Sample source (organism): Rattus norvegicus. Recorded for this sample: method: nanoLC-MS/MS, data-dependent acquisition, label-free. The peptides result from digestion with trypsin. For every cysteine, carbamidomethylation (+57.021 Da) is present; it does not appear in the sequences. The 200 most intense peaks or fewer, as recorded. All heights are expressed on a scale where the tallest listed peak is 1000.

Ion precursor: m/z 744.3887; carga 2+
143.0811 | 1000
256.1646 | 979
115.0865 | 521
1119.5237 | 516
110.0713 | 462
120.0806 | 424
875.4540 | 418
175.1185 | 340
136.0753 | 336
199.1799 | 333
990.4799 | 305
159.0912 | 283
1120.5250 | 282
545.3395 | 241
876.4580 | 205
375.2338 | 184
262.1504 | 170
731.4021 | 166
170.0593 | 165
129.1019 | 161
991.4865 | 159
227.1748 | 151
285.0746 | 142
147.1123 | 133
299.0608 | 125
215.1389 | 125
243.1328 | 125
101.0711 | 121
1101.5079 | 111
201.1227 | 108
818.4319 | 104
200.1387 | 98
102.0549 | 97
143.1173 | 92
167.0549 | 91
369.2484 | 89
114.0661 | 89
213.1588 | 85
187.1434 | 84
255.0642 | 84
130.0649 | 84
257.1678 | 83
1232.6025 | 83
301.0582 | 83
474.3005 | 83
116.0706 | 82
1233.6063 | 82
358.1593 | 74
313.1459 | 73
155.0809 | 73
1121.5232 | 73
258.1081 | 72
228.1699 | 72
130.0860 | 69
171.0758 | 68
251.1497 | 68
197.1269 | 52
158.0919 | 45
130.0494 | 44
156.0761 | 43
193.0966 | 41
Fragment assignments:
m/z 175.1185: y1 +R
m/z 262.1504: y2 +S
m/z 375.2338: y3 +L
m/z 474.3005: y4 +V
m/z 545.3395: y5 +A
m/z 731.4021: y7 +GE
m/z 818.4319: y8 +S
m/z 875.4540: y9 +G
m/z 990.4799: y10 +D
m/z 1119.5237: y11 +E
m/z 1232.6025: y12 +I
m/z 143.0811: b1 +(+43.01)-V
m/z 256.1646: b2 +L
m/z 369.2484: b3 +I
m/z 158.0919: y1-NH3
m/z 1101.5079: y11-H2O
m/z 115.0865: a1
m/z 228.1699: a2
m/z 199.1799: int(LI-CO)
m/z 201.1227: int(LS)
m/z 213.1588: int(VL)
m/z 215.1389: int(IE-CO)
m/z 227.1748: int(LI)
m/z 243.1328: int(IE)
m/z 258.1081: int(GEA)
m/z 358.1593: int(IED)
m/z 102.0549: imm(E)
m/z 257.1678: b2 iso1
m/z 876.4580: y9 iso1
m/z 991.4865: y10 iso1
m/z 1120.5250: y11 iso1
m/z 1121.5232: y11 iso2
m/z 1233.6063: y12 iso1
Possible peptides:
  (+43.01)-VLIEDGSGEAVLSR (fairly high)
PTMs: carbamylation on the N-terminus
Precursor error: +0.1 ppm
Bond coverage: 12 of 13
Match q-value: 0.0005
Neutral mass: 1486.763 Da